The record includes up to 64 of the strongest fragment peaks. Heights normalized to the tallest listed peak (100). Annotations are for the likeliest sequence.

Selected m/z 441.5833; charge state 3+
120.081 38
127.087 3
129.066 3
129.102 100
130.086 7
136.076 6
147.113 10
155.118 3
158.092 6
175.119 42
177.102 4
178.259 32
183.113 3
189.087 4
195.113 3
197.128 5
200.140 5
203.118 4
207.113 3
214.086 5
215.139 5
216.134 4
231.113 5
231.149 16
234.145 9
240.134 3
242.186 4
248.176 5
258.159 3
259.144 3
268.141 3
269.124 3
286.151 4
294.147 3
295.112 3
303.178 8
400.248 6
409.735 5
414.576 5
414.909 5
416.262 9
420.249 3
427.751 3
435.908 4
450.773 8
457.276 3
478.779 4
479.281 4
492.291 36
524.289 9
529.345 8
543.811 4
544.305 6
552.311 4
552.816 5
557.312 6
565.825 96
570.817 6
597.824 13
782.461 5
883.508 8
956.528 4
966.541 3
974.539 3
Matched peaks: y9-CH4SO++ (565.825) | y1 (175.119) | imm. F (120.081) | y8-CH4SO++ (492.291) | y9++ (597.824) | y8++ (524.289) | y3 (416.262) | y7-NH3 (883.508) | y2 (303.178) | y7++ (450.773) | y4 (529.345) | y6++ (400.248) | y1-NH3 (158.092) | a2 (248.176) | y6-NH3 (782.461) | prec-NH3+++ (435.908) | y2-NH3 (286.151) | prec-CH4SO+++ (420.249) | b2-NH3 (259.144) | b2-H2O (258.159)
Top hit: KFM[+15.9949]TNRLLQR 99%
Formula: C57H99N19O15S; Calculated monoisotopic mass: 1321.7289 Da; Precursor error: -0.6 ppm; Bonds covered: 8 of 9; Protein match: Small ribosomal subunit protein eS24 (RPS24, P62847); Protein positions: 11-20; Neutral mass: 1321.728 Da

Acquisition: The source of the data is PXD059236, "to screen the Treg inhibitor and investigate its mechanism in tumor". The material is from Homo sapiens. Experimental condition: strain: HEK293T expressing RUNX1-Clu-Myc; genotype: overexpression of RUNX1-Clu-Myc; treatment: MG132 then Lanatoside C; dose: MG132 5 µM; time: MG132 1 h, then Lanatoside C 6 h. For digestion, trypsin was used. Spectra from Orbitrap Fusion Lumos, fragmentation method HCD.